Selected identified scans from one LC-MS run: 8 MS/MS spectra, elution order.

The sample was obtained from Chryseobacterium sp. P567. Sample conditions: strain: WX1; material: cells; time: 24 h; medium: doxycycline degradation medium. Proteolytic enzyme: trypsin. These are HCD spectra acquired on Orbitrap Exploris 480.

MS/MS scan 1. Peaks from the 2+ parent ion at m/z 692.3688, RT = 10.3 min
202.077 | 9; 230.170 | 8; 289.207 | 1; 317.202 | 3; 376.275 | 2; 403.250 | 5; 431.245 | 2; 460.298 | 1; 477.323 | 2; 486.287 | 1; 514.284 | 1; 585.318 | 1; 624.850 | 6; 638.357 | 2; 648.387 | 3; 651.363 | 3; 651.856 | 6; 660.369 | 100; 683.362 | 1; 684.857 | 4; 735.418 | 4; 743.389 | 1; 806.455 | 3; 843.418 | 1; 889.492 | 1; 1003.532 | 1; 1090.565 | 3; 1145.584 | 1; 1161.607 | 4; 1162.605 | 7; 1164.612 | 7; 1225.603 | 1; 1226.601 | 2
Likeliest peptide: [TMT6plex]-SNM[Oxidation]ASGNTK[TMT6plex] (confidence 90%)
Identified fragments:
202.077 | 9 n/a; 230.170 | 8 cleaved tag; 289.207 | 1 a1; 317.202 | 3 b1; 376.275 | 2 y1; 403.250 | 5 a2; 431.245 | 2 b2; 460.298 | 1 y2-NH3; 477.323 | 2 y2; 486.287 | 1 n/a; 514.284 | 1 b3-CH4SO; 585.318 | 1 b4-CH4SO; 624.850 | 6 n/a; 638.357 | 2 n/a; 648.387 | 3 y4; 651.363 | 3 n/a; 651.856 | 6 n/a; 660.369 | 100 parent-CH4SO++; 683.362 | 1 parent-H2O++; 684.857 | 4 n/a; 735.418 | 4 y5; 743.389 | 1 n/a; 806.455 | 3 y6; 843.418 | 1 b7-CH4SO; 889.492 | 1 y7-CH4SO; 1003.532 | 1 y8-CH4SO; 1090.565 | 3 n/a; 1145.584 | 1 n/a; 1161.607 | 4 n/a; 1162.605 | 7 n/a; 1164.612 | 7 n/a; 1225.603 | 1 n/a; 1226.601 | 2 n/a

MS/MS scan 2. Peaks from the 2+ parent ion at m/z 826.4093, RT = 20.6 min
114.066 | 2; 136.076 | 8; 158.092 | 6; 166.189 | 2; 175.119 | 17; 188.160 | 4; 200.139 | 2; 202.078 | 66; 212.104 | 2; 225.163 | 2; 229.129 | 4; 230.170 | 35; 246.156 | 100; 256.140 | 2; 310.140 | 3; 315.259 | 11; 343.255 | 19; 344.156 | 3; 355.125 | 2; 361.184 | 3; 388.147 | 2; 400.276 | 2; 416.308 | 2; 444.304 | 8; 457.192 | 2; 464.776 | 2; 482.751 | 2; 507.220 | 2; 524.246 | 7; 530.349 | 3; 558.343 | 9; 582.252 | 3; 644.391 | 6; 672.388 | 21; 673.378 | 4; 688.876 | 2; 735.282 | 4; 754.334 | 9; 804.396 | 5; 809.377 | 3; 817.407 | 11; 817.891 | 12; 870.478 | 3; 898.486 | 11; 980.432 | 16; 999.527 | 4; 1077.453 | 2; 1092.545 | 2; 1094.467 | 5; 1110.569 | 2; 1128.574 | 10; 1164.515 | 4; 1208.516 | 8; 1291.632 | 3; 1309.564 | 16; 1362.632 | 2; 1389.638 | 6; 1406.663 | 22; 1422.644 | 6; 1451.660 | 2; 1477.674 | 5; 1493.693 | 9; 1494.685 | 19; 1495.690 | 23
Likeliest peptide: [TMT6plex]-LTNNPETEYDAR (confidence 99%)
Identified fragments:
114.066 | 2 n/a; 136.076 | 8 imm Y; 158.092 | 6 y1-NH3; 166.189 | 2 n/a; 175.119 | 17 y1; 188.160 | 4 n/a; 200.139 | 2 n/a; 202.078 | 66 n/a; 212.104 | 2 int. NP; 225.163 | 2 n/a; 229.129 | 4 y2-NH3; 230.170 | 35 cleaved tag; 246.156 | 100 y2; 256.140 | 2 n/a; 310.140 | 3 n/a; 315.259 | 11 a1; 343.255 | 19 b1; 344.156 | 3 y3-NH3; 355.125 | 2 n/a; 361.184 | 3 y3; 388.147 | 2 n/a; 400.276 | 2 n/a; 416.308 | 2 a2; 444.304 | 8 b2; 457.192 | 2 int. PETE; 464.776 | 2 n/a; 482.751 | 2 n/a; 507.220 | 2 y4-NH3; 524.246 | 7 y4; 530.349 | 3 a3; 558.343 | 9 b3; 582.252 | 3 n/a; 644.391 | 6 a4; 672.388 | 21 b4; 673.378 | 4 n/a; 688.876 | 2 n/a; 735.282 | 4 int. PETEYD; 754.334 | 9 y6; 804.396 | 5 n/a; 809.377 | 3 n/a; 817.407 | 11 parent-H2O++; 817.891 | 12 parent-NH3++; 870.478 | 3 n/a; 898.486 | 11 b6; 980.432 | 16 y8; 999.527 | 4 b7; 1077.453 | 2 y9-NH3; 1092.545 | 2 n/a; 1094.467 | 5 y9; 1110.569 | 2 b8-H2O; 1128.574 | 10 b8; 1164.515 | 4 n/a; 1208.516 | 8 y10; 1291.632 | 3 b9; 1309.564 | 16 y11; 1362.632 | 2 n/a; 1389.638 | 6 b10-NH3; 1406.663 | 22 b10; 1422.644 | 6 n/a; 1451.660 | 2 n/a; 1477.674 | 5 n/a; 1493.693 | 9 n/a; 1494.685 | 19 n/a; 1495.690 | 23 n/a

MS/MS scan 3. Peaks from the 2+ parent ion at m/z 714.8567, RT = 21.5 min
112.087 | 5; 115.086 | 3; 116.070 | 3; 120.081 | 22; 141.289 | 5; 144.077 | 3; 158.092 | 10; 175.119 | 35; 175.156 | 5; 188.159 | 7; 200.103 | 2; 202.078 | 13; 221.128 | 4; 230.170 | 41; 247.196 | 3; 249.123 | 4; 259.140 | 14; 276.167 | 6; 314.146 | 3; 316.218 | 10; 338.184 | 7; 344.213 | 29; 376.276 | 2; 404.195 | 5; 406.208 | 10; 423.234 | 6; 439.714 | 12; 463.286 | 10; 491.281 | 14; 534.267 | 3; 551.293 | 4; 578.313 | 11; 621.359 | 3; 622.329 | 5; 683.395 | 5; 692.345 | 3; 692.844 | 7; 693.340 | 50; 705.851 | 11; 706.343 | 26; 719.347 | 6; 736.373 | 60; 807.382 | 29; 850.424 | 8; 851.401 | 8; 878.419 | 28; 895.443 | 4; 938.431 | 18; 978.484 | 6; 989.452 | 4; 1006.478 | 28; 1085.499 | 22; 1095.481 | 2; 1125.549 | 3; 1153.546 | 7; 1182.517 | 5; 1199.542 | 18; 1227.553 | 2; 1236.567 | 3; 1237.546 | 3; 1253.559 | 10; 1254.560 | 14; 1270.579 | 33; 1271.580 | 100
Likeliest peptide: [TMT6plex]-NFSDNAQFTR (confidence 99%)
Identified fragments:
112.087 | 5 imm R-NH3; 115.086 | 3 n/a; 116.070 | 3 n/a; 120.081 | 22 imm F; 141.289 | 5 n/a; 144.077 | 3 n/a; 158.092 | 10 y1-NH3; 175.119 | 35 y1; 175.156 | 5 n/a; 188.159 | 7 n/a; 200.103 | 2 int. AQ; 202.078 | 13 n/a; 221.128 | 4 int. FT-CO; 230.170 | 41 cleaved tag; 247.196 | 3 n/a; 249.123 | 4 int. FT; 259.140 | 14 y2-NH3; 276.167 | 6 y2; 314.146 | 3 int. NAQ; 316.218 | 10 a1; 338.184 | 7 n/a; 344.213 | 29 b1; 376.276 | 2 n/a; 404.195 | 5 n/a; 406.208 | 10 y3-NH3; 423.234 | 6 y3; 439.714 | 12 n/a; 463.286 | 10 a2; 491.281 | 14 b2; 534.267 | 3 y4-NH3; 551.293 | 4 y4; 578.313 | 11 b3; 621.359 | 3 n/a; 622.329 | 5 y5; 683.395 | 5 n/a; 692.345 | 3 n/a; 692.844 | 7 n/a; 693.340 | 50 b4; 705.851 | 11 parent-H2O++; 706.343 | 26 parent-NH3++; 719.347 | 6 y6-NH3; 736.373 | 60 y6; 807.382 | 29 b5; 850.424 | 8 a6; 851.401 | 8 y7; 878.419 | 28 b6; 895.443 | 4 n/a; 938.431 | 18 y8; 978.484 | 6 a7; 989.452 | 4 b7-NH3; 1006.478 | 28 b7; 1085.499 | 22 y9; 1095.481 | 2 n/a; 1125.549 | 3 a8; 1153.546 | 7 b8; 1182.517 | 5 n/a; 1199.542 | 18 n/a; 1227.553 | 2 n/a; 1236.567 | 3 n/a; 1237.546 | 3 n/a; 1253.559 | 10 n/a; 1254.560 | 14 n/a; 1270.579 | 33 n/a; 1271.580 | 100 n/a

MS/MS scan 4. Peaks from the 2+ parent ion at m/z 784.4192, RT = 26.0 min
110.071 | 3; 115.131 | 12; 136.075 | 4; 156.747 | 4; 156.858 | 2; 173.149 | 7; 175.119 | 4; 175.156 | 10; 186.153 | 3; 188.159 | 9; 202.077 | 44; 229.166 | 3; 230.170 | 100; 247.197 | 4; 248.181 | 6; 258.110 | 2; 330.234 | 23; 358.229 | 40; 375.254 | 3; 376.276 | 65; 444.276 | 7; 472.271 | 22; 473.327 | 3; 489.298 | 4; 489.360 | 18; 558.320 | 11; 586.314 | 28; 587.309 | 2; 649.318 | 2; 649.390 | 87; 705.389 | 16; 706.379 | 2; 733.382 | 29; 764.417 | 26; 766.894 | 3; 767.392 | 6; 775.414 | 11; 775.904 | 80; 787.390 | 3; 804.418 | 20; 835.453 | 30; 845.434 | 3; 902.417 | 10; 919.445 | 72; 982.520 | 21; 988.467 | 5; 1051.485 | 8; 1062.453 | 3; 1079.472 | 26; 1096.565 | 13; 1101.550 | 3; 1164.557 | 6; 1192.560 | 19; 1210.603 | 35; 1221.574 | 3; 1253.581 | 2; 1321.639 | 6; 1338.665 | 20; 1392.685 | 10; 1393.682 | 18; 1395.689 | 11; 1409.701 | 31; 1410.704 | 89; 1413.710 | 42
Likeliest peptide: [TMT6plex]-QNNFADC[Carbamidomethyl]IK[TMT6plex] (confidence 99%)
Identified fragments:
110.071 | 3 n/a; 115.131 | 12 n/a; 136.075 | 4 n/a; 156.747 | 4 n/a; 156.858 | 2 n/a; 173.149 | 7 n/a; 175.119 | 4 n/a; 175.156 | 10 n/a; 186.153 | 3 n/a; 188.159 | 9 n/a; 202.077 | 44 n/a; 229.166 | 3 n/a; 230.170 | 100 cleaved tag; 247.197 | 4 n/a; 248.181 | 6 n/a; 258.110 | 2 n/a; 330.234 | 23 a1; 358.229 | 40 b1; 375.254 | 3 n/a; 376.276 | 65 y1; 444.276 | 7 a2; 472.271 | 22 b2; 473.327 | 3 n/a; 489.298 | 4 n/a; 489.360 | 18 y2; 558.320 | 11 a3; 586.314 | 28 b3; 587.309 | 2 n/a; 649.318 | 2 n/a; 649.390 | 87 y3; 705.389 | 16 a4; 706.379 | 2 n/a; 733.382 | 29 b4; 764.417 | 26 y4; 766.894 | 3 n/a; 767.392 | 6 n/a; 775.414 | 11 parent-H2O++; 775.904 | 80 parent-NH3++; 787.390 | 3 b5-NH3; 804.418 | 20 b5; 835.453 | 30 y5; 845.434 | 3 n/a; 902.417 | 10 b6-NH3; 919.445 | 72 b6; 982.520 | 21 y6; 988.467 | 5 n/a; 1051.485 | 8 a7; 1062.453 | 3 b7-NH3; 1079.472 | 26 b7; 1096.565 | 13 y7; 1101.550 | 3 n/a; 1164.557 | 6 n/a; 1192.560 | 19 b8; 1210.603 | 35 y8; 1221.574 | 3 n/a; 1253.581 | 2 n/a; 1321.639 | 6 n/a; 1338.665 | 20 n/a; 1392.685 | 10 n/a; 1393.682 | 18 n/a; 1395.689 | 11 n/a; 1409.701 | 31 n/a; 1410.704 | 89 n/a; 1413.710 | 42 n/a

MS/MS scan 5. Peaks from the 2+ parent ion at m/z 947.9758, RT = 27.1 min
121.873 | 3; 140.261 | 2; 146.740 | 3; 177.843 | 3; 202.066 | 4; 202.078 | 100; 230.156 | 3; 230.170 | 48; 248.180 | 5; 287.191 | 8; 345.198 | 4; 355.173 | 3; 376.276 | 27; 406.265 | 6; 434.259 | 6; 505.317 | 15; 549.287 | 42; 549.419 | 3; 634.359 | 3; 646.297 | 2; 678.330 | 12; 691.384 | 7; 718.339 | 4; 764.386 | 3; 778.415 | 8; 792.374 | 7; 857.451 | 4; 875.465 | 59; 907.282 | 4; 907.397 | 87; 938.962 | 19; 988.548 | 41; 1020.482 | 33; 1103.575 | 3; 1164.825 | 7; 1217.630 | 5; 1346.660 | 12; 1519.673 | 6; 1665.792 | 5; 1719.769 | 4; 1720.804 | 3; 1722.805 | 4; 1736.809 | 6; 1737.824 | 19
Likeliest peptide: [TMT6plex]-GFDENDLPSGEEK[TMT6plex] (confidence 99%)
Identified fragments:
121.873 | 3 n/a; 140.261 | 2 n/a; 146.740 | 3 n/a; 177.843 | 3 n/a; 202.066 | 4 n/a; 202.078 | 100 n/a; 230.156 | 3 n/a; 230.170 | 48 cleaved tag; 248.180 | 5 n/a; 287.191 | 8 b1; 345.198 | 4 n/a; 355.173 | 3 n/a; 376.276 | 27 y1; 406.265 | 6 a2; 434.259 | 6 b2; 505.317 | 15 y2; 549.287 | 42 b3; 549.419 | 3 n/a; 634.359 | 3 y3; 646.297 | 2 n/a; 678.330 | 12 b4; 691.384 | 7 y4; 718.339 | 4 n/a; 764.386 | 3 n/a; 778.415 | 8 y5; 792.374 | 7 b5; 857.451 | 4 y6-H2O; 875.465 | 59 y6; 907.282 | 4 n/a; 907.397 | 87 b6; 938.962 | 19 parent-H2O++; 988.548 | 41 y7; 1020.482 | 33 b7; 1103.575 | 3 y8; 1164.825 | 7 n/a; 1217.630 | 5 y9; 1346.660 | 12 y10; 1519.673 | 6 b12; 1665.792 | 5 n/a; 1719.769 | 4 n/a; 1720.804 | 3 n/a; 1722.805 | 4 n/a; 1736.809 | 6 n/a; 1737.824 | 19 n/a

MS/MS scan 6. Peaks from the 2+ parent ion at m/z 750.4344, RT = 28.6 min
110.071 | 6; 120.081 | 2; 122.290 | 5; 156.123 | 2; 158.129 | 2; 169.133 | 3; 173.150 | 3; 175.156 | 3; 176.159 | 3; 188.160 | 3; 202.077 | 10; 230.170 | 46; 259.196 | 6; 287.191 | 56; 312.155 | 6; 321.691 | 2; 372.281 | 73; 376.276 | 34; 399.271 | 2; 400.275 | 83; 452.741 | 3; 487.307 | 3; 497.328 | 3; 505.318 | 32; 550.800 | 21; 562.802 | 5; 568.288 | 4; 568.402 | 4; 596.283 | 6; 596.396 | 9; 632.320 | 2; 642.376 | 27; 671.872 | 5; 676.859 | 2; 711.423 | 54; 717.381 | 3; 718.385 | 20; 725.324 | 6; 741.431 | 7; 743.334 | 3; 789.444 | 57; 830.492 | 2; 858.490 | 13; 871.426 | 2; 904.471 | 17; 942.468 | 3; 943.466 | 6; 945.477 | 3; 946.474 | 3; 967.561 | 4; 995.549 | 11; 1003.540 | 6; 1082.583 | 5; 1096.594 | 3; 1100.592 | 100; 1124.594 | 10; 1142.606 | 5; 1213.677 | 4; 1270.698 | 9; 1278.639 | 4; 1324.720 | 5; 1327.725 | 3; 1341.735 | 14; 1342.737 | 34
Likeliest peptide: [TMT6plex]-GIPVDFHEK[TMT6plex] (confidence 99%)
Identified fragments:
110.071 | 6 imm H; 120.081 | 2 imm F; 122.290 | 5 n/a; 156.123 | 2 n/a; 158.129 | 2 n/a; 169.133 | 3 n/a; 173.150 | 3 n/a; 175.156 | 3 n/a; 176.159 | 3 n/a; 188.160 | 3 n/a; 202.077 | 10 n/a; 230.170 | 46 cleaved tag; 259.196 | 6 a1; 287.191 | 56 b1; 312.155 | 6 int. PVD; 321.691 | 2 n/a; 372.281 | 73 a2; 376.276 | 34 y1; 399.271 | 2 n/a; 400.275 | 83 b2; 452.741 | 3 y5++; 487.307 | 3 y2-H2O; 497.328 | 3 b3; 505.318 | 32 y2; 550.800 | 21 y7++; 562.802 | 5 b8++; 568.288 | 4 n/a; 568.402 | 4 a4; 596.283 | 6 int. PVDFH; 596.396 | 9 b4; 632.320 | 2 n/a; 642.376 | 27 y3; 671.872 | 5 n/a; 676.859 | 2 n/a; 711.423 | 54 b5; 717.381 | 3 n/a; 718.385 | 20 n/a; 725.324 | 6 int. PVDFHE; 741.431 | 7 parent-H2O++; 743.334 | 3 n/a; 789.444 | 57 y4; 830.492 | 2 a6; 858.490 | 13 b6; 871.426 | 2 n/a; 904.471 | 17 y5; 942.468 | 3 n/a; 943.466 | 6 n/a; 945.477 | 3 n/a; 946.474 | 3 n/a; 967.561 | 4 a7; 995.549 | 11 b7; 1003.540 | 6 y6; 1082.583 | 5 y7-H2O; 1096.594 | 3 a8; 1100.592 | 100 y7; 1124.594 | 10 b8; 1142.606 | 5 n/a; 1213.677 | 4 y8; 1270.698 | 9 n/a; 1278.639 | 4 n/a; 1324.720 | 5 n/a; 1327.725 | 3 n/a; 1341.735 | 14 n/a; 1342.737 | 34 n/a

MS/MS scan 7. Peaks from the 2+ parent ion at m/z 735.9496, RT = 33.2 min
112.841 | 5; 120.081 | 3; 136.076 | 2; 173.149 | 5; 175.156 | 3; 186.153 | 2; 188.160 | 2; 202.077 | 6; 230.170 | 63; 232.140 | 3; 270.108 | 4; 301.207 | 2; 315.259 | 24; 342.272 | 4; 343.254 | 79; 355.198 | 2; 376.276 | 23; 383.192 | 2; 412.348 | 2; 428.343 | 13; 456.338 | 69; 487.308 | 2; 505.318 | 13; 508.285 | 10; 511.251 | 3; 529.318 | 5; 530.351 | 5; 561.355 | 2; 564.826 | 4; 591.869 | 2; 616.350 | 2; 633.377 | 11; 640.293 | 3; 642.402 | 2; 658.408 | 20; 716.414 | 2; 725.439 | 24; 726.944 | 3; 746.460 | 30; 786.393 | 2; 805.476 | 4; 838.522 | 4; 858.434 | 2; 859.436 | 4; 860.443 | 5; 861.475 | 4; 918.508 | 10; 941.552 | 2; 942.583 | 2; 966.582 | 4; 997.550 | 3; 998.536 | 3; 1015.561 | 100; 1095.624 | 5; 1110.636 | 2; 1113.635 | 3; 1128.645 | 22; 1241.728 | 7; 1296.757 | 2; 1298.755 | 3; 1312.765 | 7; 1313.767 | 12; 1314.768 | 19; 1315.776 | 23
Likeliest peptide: [TMT6plex]-LLPGDLQEK[TMT6plex] (confidence 99%)
Identified fragments:
112.841 | 5 n/a; 120.081 | 3 n/a; 136.076 | 2 n/a; 173.149 | 5 n/a; 175.156 | 3 n/a; 186.153 | 2 n/a; 188.160 | 2 n/a; 202.077 | 6 n/a; 230.170 | 63 cleaved tag; 232.140 | 3 n/a; 270.108 | 4 int. PGD; 301.207 | 2 n/a; 315.259 | 24 a1; 342.272 | 4 n/a; 343.254 | 79 b1; 355.198 | 2 n/a; 376.276 | 23 y1; 383.192 | 2 int. LPGD; 412.348 | 2 n/a; 428.343 | 13 a2; 456.338 | 69 b2; 487.308 | 2 y2-H2O; 505.318 | 13 y2; 508.285 | 10 y7++; 511.251 | 3 int. PGDLQ; 529.318 | 5 n/a; 530.351 | 5 n/a; 561.355 | 2 n/a; 564.826 | 4 y8++; 591.869 | 2 n/a; 616.350 | 2 y3-NH3; 633.377 | 11 y3; 640.293 | 3 int. PGDLQE; 642.402 | 2 n/a; 658.408 | 20 n/a; 716.414 | 2 n/a; 725.439 | 24 b5; 726.944 | 3 parent-H2O++; 746.460 | 30 y4; 786.393 | 2 n/a; 805.476 | 4 n/a; 838.522 | 4 b6; 858.434 | 2 n/a; 859.436 | 4 n/a; 860.443 | 5 n/a; 861.475 | 4 n/a; 918.508 | 10 y6; 941.552 | 2 n/a; 942.583 | 2 n/a; 966.582 | 4 b7; 997.550 | 3 y7-H2O; 998.536 | 3 y7-NH3; 1015.561 | 100 y7; 1095.624 | 5 b8; 1110.636 | 2 y8-H2O; 1113.635 | 3 n/a; 1128.645 | 22 y8; 1241.728 | 7 n/a; 1296.757 | 2 n/a; 1298.755 | 3 n/a; 1312.765 | 7 n/a; 1313.767 | 12 n/a; 1314.768 | 19 n/a; 1315.776 | 23 n/a

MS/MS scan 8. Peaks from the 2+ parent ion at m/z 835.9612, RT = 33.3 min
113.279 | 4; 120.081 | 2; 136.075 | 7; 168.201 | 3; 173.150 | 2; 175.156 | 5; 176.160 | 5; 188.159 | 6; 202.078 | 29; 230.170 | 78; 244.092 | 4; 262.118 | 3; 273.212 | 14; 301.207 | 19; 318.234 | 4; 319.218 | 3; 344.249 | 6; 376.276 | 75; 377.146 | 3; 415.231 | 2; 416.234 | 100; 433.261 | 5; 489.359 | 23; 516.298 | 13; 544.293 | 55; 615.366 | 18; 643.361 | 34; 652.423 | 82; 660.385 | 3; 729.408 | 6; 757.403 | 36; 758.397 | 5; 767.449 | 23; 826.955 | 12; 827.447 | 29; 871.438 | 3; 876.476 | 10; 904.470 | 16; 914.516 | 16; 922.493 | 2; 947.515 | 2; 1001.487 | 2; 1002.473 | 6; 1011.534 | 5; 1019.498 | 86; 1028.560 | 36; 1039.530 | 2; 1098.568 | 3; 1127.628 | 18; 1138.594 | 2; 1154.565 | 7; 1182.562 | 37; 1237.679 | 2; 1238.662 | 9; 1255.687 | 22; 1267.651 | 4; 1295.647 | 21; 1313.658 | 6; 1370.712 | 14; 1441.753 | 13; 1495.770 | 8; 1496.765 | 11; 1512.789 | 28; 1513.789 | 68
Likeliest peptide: [TMT6plex]-ADQVNFDYIK[TMT6plex] (confidence 99%)
Identified fragments:
113.279 | 4 n/a; 120.081 | 2 imm F; 136.075 | 7 imm Y; 168.201 | 3 n/a; 173.150 | 2 n/a; 175.156 | 5 n/a; 176.160 | 5 n/a; 188.159 | 6 n/a; 202.078 | 29 n/a; 230.170 | 78 cleaved tag; 244.092 | 4 int. DQ; 262.118 | 3 int. NF; 273.212 | 14 a1; 301.207 | 19 b1; 318.234 | 4 n/a; 319.218 | 3 n/a; 344.249 | 6 n/a; 376.276 | 75 y1; 377.146 | 3 int. NFD; 415.231 | 2 n/a; 416.234 | 100 b2; 433.261 | 5 n/a; 489.359 | 23 y2; 516.298 | 13 a3; 544.293 | 55 b3; 615.366 | 18 a4; 643.361 | 34 b4; 652.423 | 82 y3; 660.385 | 3 n/a; 729.408 | 6 a5; 757.403 | 36 b5; 758.397 | 5 n/a; 767.449 | 23 y4; 826.955 | 12 parent-H2O++; 827.447 | 29 parent-NH3++; 871.438 | 3 n/a; 876.476 | 10 a6; 904.470 | 16 b6; 914.516 | 16 y5; 922.493 | 2 n/a; 947.515 | 2 n/a; 1001.487 | 2 b7-H2O; 1002.473 | 6 b7-NH3; 1011.534 | 5 y6-NH3; 1019.498 | 86 b7; 1028.560 | 36 y6; 1039.530 | 2 n/a; 1098.568 | 3 n/a; 1127.628 | 18 y7; 1138.594 | 2 n/a; 1154.565 | 7 a8; 1182.562 | 37 b8; 1237.679 | 2 y8-H2O; 1238.662 | 9 y8-NH3; 1255.687 | 22 y8; 1267.651 | 4 a9; 1295.647 | 21 b9; 1313.658 | 6 n/a; 1370.712 | 14 y9; 1441.753 | 13 n/a; 1495.770 | 8 n/a; 1496.765 | 11 n/a; 1512.789 | 28 n/a; 1513.789 | 68 n/a